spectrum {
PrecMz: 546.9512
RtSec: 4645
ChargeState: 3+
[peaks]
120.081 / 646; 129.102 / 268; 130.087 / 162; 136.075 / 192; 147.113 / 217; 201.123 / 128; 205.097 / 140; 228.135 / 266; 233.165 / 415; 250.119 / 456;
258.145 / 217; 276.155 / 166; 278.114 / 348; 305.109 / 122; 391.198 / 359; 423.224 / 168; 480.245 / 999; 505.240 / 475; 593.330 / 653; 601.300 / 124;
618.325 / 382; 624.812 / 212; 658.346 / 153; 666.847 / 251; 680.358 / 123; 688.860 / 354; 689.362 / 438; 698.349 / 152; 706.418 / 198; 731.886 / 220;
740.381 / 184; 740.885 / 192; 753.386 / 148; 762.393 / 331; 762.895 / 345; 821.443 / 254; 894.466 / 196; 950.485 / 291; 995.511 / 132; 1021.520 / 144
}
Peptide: NYINIAEDLIGFEK
ID confidence: 99%
Modifications: none | Error: +1.0 ppm | Bonds covered: 13 of 13 | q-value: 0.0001 | Precursor neutral mass: 1637.832 Da
What each peak is: 120.08 -> imm(F) | 129.10 -> y1-18 | 130.09 -> y1-17 | 136.08 -> imm(Y) | 147.11 -> y1 | 205.10 -> internal-GF | 228.14 -> internal-IN | 250.12 -> a2 | 258.15 -> y2-18 | 276.16 -> y2 | 278.11 -> b2 | 391.20 -> b3 | 423.22 -> y3 | 480.25 -> y4 | 505.24 -> b4 | 593.33 -> y5 | 601.30 -> b5-17 | 618.33 -> b5 | 689.36 -> b6 | 706.42 -> y6 | 762.90 -> y13^2+ | 821.44 -> y7 | 950.49 -> y8 | 1021.52 -> y9

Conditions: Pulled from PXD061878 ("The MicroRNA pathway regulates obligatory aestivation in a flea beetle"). Sample: Psylliodes chrysocephalus. Sample conditions: material: whole body, adult females (pool of 4). The protease here was trypsin. Tandem mass spectra were obtained on Q Exactive by means of HCD fragmentation.